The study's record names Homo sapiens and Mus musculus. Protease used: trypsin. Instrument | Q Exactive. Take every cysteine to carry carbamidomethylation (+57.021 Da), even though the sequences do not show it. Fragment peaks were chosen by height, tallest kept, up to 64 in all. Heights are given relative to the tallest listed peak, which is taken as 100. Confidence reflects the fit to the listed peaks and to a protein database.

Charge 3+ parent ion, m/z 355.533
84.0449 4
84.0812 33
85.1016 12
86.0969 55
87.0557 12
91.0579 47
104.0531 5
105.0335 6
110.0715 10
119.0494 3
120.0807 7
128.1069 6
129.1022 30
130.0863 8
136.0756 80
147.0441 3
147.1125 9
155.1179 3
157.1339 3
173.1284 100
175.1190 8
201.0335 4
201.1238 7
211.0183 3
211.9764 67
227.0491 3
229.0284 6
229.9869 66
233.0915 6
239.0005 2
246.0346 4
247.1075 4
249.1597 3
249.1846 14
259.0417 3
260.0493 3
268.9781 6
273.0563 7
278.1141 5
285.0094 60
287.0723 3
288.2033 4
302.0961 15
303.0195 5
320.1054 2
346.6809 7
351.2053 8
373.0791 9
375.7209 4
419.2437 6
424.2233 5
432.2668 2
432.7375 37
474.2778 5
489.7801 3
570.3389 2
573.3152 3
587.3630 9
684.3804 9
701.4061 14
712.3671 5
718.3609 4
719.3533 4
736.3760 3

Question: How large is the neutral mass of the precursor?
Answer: The neutral mass is 1063.577 Da, from (m/z − 1.00728) × 3.

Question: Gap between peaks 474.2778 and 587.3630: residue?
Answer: The gap amounts to 113.0852; the matching residue is leucine or isoleucine (L/I) at residue mass 113.0841.

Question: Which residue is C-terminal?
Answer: Lysine, symbol K.

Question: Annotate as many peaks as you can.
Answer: 84.0812 [K-NH3 immonium], 86.0969 [L/I immonium], 87.0557 [N immonium], 129.1022 [y1-H2O], 130.0863 [y1-NH3], 136.0756 [Y immonium], 147.1125 [y1], 173.1284 [a2], 201.1238 [b2], 351.2053 [y6++], 424.2233 [y7-NH3++], 432.7375 [y7++], 474.2778 [y4], 570.3389 [y5-NH3], 587.3630 [y5], 684.3804 [y6-NH3], 701.4061 [y6]

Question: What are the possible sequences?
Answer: SLYNLRGNK
Assignment confidence: confident